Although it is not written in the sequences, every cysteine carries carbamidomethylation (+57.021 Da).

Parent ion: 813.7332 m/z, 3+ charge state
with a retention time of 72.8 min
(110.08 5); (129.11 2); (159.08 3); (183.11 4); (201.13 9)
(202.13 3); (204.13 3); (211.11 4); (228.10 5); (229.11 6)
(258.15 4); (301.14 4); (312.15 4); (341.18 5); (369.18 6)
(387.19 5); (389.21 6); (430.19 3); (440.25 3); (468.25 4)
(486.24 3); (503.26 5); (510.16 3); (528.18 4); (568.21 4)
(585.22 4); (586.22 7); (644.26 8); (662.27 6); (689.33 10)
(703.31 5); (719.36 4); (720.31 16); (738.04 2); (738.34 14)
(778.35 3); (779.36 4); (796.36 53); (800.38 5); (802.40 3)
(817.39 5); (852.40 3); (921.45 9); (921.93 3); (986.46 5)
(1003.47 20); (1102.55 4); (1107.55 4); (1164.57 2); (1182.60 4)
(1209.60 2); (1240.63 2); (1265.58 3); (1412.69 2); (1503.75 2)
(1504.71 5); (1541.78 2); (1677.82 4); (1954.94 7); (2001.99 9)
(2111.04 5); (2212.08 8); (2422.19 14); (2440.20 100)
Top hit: EVTGVLYHEATHVWQWNGQGK
Estimated confidence: strong
Modified residues: none | Molecular formula: C111H159N31O32 | Error: +0.4 ppm | Explained intensity: 22% | Cleavages seen: 9 of 20 | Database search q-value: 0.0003 | Measured neutral mass: 2438.178 Da
Fragment matches: 1003.47: y8 | 689.33: y6 | 201.13: a2 | 369.18: b4-H2O | 389.21: y4 | 817.39: y7 | 387.19: b4 | 503.26: y5 | 800.38: y7-NH3 | 986.46: y8-NH3 | 468.25: b5-H2O | 1182.60: b11-H2O | 211.11: b2-H2O | 1677.82: y14 | 1102.55: y9 | 312.15: b3-H2O | 204.13: y2

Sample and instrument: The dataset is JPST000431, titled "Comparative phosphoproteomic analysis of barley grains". Recorded for this sample: organism: Hordeum vulgare; material: seed embryo; extract: phosphopeptide enrichment (HAMMOC). The digestion used trypsin. These spectra were measured on TripleTOF 5600.